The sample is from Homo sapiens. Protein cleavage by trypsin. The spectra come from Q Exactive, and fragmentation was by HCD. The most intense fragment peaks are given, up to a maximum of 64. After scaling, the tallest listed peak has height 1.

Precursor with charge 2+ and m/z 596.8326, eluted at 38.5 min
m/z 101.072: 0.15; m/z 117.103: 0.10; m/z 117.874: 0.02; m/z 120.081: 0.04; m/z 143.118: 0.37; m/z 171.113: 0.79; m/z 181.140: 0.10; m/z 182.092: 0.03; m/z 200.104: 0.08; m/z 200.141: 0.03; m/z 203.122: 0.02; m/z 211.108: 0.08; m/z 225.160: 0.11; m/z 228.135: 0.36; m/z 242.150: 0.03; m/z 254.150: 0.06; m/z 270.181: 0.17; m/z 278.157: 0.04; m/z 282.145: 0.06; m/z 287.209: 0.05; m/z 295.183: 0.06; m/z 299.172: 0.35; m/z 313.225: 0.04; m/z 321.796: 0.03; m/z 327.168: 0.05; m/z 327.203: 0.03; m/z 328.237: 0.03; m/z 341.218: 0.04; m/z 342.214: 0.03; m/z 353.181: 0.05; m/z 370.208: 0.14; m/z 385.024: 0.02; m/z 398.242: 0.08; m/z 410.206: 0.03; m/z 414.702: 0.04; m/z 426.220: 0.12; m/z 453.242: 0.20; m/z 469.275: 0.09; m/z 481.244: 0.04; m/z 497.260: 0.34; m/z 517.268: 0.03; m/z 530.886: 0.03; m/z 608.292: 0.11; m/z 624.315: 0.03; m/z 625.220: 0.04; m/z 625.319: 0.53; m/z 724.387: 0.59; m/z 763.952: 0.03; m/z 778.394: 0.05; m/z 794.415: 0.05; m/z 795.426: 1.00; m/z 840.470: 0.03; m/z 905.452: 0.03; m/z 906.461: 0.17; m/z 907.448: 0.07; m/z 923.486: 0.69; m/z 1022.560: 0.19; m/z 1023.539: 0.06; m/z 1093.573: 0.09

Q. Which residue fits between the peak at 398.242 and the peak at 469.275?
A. Difference 71.033, in line with alanine (A) (residue mass 71.037).

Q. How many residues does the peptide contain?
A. Residues: 11.

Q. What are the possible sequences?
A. VAVQAVQAMNR[Label:13C(6)] - 0.99

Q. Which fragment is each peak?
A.
mz,ion
181.140,y1
295.183,y2
426.220,y3
497.260,y4
625.319,y5
724.387,y6
795.426,y7
923.486,y8
1022.560,y9
171.113,b2
270.181,b3
398.242,b4
469.275,b5
278.157,y2-NH3
608.292,y5-NH3
778.394,y7-NH3
906.461,y8-NH3
143.118,a2
200.104,internal-QA
200.141,internal-VQ-CO
228.135,internal-VQ
299.172,internal-AVQ
370.208,internal-AVQA
101.072,imm Q

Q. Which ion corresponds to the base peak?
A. You are looking at y7 at m/z 795.426, which corresponds to the last 7 residues (AVQAMNR), charge 1+.

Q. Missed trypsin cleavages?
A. It has none.